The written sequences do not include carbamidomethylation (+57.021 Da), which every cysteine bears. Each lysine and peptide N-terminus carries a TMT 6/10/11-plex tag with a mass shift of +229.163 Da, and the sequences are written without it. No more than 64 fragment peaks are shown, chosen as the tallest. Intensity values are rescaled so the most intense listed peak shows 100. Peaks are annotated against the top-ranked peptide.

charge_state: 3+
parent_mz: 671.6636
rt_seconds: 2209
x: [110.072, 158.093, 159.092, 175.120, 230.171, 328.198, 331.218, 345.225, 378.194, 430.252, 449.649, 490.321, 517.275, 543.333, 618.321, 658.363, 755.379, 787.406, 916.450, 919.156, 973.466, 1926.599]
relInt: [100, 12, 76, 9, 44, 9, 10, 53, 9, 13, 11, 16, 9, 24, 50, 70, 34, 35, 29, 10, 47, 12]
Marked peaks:
y_1	175.120
y_3	345.225
y_5	517.275
y_6	618.321
y_7	755.379
y_7^2	378.194
b_2	430.252
b_3	543.333
b_4	658.363
b_5	787.406
b_6	916.450
b_7	973.466
y_1-NH3	158.093
y_3-NH3	328.198
a_1	331.218
H immonium	110.072
W immonium	159.092
whole tag	230.171
Ranking: {"EALDEEGWVHTGDIGR": "secure"}
Chemical formula: C84[13C]4H134N23[15N]O30 | Error: -5.6 ppm | Bonds covered: 11 of 15 | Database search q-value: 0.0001 | Protein's organism: Danio rerio

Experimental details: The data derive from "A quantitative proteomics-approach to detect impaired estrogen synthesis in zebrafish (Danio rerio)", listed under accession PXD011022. The sample comes from Danio rerio. Conditions of this sample: material: liver; time: 21 days exposure. The proteins had been digested by trypsin. These spectra were measured on Q Exactive.